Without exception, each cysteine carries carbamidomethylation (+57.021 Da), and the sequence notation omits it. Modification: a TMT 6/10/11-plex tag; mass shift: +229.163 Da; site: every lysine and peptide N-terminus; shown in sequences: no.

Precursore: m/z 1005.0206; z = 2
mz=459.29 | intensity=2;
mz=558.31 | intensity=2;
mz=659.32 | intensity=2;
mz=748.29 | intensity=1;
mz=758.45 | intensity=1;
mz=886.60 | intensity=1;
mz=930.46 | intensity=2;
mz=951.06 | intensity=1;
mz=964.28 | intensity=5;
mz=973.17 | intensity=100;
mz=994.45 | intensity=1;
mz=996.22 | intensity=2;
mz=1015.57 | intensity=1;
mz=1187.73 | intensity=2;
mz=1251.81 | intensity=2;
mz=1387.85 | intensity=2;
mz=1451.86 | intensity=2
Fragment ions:
  1251.81 y11
  459.29 b3
  558.31 b4
  758.45 b6
  1015.57 b8
ID: GTAVTVQEM[+15.9949]VFGNTGPR
Match probability: 0.90
Mods: oxidation on M9 | Formula: C83[13C]4H142N23[15N]O28S | Calculated mass: 2008.0251 Da | Precursor error: +0.8 ppm | Backbone bonds with an ion: 4 of 16 | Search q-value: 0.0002 | Source protein: Pyruvate, phosphate dikinase (PPDK, A0SNX6) | Taxon: Paratrimastix pyriformis | Measured neutral mass: 2008.027 Da | Order taken from the database: G1-A3, T5-V6, Q7-E8, M9-R17

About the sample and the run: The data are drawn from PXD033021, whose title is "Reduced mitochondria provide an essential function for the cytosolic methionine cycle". Sample species: Paratrimastix pyriformis. Recorded for this sample: material: cells; tmt channels: differential centrifugation subcellular fractions (LOPIT). Peptides were generated by digestion with trypsin. MS2 spectra: CID, acquired on Orbitrap Fusion. MS2 resolution: low (0.5 m/z tolerance).